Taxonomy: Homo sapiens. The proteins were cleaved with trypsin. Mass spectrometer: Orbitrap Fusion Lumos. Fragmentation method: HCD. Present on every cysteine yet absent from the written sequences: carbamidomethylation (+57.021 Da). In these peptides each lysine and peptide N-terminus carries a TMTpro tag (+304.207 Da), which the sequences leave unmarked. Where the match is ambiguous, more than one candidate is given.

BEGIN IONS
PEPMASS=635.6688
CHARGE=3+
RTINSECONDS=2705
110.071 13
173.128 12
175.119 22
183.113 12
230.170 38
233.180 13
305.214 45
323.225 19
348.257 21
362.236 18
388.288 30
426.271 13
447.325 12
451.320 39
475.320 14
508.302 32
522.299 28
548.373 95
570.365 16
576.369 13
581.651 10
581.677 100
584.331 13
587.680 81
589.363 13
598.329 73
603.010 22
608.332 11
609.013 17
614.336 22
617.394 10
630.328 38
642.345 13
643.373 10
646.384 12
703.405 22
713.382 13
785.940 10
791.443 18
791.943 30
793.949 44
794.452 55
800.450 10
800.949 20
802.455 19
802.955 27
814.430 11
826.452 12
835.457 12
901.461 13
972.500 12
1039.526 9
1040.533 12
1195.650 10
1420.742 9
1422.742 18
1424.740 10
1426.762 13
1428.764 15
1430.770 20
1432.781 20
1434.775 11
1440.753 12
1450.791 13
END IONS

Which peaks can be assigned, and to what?
451.320 [y_1 +K] | 548.373 [y_2 +P] | 362.236 [b_1 +G] | 475.320 [b_2 +I] | 589.363 [b_3 +N] | 646.384 [b_4 +G] | 703.405 [b_5 +G] | 522.299 [b_8²⁺ +PSR] | 617.394 [y_3-H3PO4] | 630.328 [b_10-H3PO4²⁺] | 447.325 [a_2] | 603.010 [prec-H3PO4³⁺] | 614.336 [prec-CH4SO³⁺] | 305.214 [whole tag]

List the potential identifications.
GINGGPSRM[+15.9949]S[+79.9663]PK [99%]

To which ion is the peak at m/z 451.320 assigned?
mz=451.320; ion=y_1; description=the last residue (K), charge 1+

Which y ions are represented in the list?
y1 and y2.

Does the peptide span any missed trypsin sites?
Number missed: 1, directly after R8.